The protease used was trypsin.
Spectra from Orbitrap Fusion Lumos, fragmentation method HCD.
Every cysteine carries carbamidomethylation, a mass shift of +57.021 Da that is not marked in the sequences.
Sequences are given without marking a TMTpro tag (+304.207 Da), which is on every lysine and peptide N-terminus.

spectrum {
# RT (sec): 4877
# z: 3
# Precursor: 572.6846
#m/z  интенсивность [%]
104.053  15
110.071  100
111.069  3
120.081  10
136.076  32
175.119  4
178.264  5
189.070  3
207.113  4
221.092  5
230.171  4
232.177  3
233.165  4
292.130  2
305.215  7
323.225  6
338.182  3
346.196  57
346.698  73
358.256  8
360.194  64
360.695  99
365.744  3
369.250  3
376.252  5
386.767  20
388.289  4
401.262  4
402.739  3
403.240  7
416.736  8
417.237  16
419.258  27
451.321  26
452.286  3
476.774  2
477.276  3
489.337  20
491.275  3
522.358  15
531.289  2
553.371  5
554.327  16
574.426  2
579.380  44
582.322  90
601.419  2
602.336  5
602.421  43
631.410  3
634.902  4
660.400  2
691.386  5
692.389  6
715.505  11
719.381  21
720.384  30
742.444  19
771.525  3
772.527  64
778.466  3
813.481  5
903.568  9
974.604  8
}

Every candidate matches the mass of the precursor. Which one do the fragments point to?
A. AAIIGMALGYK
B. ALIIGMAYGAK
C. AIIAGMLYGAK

ALIIGMAYGAK, option B.

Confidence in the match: 0.99
Fragment assignments:
- Imm-M, 104.053
- Imm-Y, 136.076
- internal AYG, 292.130
- tag ion, 305.215
- b1, 376.252
- y1, 451.321
- b2, 489.337
- y2, 522.358
- a3, 574.426
- y3, 579.380
- b3, 602.421
- b4, 715.505
- y4, 742.444
- b5, 772.527
- y5, 813.481
- b6, 903.568
- b7, 974.604